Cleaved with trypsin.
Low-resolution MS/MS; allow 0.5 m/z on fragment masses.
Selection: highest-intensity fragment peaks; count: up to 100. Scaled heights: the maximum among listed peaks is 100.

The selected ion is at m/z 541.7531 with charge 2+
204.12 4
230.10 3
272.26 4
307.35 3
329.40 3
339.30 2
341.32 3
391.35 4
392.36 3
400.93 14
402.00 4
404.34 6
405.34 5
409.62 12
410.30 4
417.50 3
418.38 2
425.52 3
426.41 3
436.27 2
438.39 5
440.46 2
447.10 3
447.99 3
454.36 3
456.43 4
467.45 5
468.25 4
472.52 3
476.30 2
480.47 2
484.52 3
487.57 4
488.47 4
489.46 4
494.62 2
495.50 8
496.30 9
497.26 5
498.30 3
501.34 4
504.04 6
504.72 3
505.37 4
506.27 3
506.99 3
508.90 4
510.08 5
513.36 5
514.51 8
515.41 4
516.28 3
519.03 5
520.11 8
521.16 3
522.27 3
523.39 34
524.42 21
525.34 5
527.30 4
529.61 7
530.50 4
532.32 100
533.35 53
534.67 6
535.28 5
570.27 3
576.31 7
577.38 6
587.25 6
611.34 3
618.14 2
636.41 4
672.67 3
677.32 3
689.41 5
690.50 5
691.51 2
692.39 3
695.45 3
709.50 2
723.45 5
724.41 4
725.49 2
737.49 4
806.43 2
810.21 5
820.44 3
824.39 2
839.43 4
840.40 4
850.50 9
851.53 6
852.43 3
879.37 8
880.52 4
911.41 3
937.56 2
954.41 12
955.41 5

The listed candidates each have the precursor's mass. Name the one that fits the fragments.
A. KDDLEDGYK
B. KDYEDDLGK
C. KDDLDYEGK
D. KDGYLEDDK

Pick C, KDDLDYEGK. Looking at matched b and y ions, we get 6 for A, 6 for B, 11 for C and 6 for D.

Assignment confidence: confident, 99%
Interpreted peaks: 532.32 -> p-H2O²⁺, 954.41 -> y8, 496.30 -> y4, 879.37 -> b7, 587.25 -> b5, 955.41 -> y8 isotope, 204.12 -> y2, 839.43 -> y7, 880.52 -> b7 isotope, 611.34 -> y5, 570.27 -> b5-NH3